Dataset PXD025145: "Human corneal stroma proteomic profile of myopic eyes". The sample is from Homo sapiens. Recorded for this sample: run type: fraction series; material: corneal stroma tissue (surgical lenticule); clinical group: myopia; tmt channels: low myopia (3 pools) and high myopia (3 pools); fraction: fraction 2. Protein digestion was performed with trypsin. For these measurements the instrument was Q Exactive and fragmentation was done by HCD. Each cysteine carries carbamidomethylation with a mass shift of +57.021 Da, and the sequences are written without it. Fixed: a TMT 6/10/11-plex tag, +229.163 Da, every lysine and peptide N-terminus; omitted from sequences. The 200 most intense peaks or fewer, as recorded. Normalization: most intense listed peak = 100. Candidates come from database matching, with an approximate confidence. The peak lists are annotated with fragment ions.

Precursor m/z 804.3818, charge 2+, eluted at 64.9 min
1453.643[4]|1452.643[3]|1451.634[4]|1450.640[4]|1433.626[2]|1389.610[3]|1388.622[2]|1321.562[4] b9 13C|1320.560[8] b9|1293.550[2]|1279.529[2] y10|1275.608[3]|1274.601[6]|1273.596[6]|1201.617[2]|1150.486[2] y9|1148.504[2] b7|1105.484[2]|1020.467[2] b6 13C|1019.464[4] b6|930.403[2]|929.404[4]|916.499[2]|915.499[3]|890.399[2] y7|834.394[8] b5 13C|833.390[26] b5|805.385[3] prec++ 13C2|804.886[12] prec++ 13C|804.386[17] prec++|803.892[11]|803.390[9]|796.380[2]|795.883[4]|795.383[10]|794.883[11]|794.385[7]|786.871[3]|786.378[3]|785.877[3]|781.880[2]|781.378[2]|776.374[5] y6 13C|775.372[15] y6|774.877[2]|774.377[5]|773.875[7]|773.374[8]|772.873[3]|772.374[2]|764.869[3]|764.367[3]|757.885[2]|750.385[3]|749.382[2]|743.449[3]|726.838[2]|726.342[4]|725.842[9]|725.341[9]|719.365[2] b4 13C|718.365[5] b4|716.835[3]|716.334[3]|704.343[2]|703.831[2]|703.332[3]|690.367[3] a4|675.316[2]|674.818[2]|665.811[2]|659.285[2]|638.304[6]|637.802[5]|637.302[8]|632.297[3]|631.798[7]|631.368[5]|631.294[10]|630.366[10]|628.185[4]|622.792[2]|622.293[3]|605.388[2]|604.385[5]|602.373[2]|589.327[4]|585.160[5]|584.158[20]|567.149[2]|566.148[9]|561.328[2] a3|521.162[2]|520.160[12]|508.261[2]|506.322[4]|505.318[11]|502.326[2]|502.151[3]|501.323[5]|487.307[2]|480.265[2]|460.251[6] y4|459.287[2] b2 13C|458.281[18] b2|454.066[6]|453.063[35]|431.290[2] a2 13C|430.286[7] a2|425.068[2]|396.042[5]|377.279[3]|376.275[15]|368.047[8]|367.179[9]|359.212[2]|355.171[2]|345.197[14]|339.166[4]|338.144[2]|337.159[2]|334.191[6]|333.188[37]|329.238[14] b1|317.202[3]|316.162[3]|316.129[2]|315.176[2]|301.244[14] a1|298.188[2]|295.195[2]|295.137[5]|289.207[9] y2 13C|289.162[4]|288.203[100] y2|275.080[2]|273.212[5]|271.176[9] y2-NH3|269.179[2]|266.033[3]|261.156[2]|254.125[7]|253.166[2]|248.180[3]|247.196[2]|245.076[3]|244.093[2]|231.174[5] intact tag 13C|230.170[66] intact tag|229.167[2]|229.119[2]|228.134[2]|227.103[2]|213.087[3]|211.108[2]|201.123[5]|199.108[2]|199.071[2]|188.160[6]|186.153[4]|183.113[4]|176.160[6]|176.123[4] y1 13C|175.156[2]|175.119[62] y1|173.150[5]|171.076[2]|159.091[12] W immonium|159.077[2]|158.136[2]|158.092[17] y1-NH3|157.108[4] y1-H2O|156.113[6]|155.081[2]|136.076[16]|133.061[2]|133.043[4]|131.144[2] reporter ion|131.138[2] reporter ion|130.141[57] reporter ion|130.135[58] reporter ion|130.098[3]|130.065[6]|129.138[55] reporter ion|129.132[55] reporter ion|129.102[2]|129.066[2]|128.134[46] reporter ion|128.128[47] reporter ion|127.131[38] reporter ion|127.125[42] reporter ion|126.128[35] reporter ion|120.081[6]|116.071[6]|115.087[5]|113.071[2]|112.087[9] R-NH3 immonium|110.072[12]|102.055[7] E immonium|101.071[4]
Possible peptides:
* VEMEDWEGN[Deamidated]LR	99%
Chemical formula: C66[13C]4H107N16[15N]O24S
Precursor error: -0.6 ppm
Matched intensity: 57%
Cleavages seen: 8 of 10
Residues whose order the peaks leave open: M3-E4, G8-N9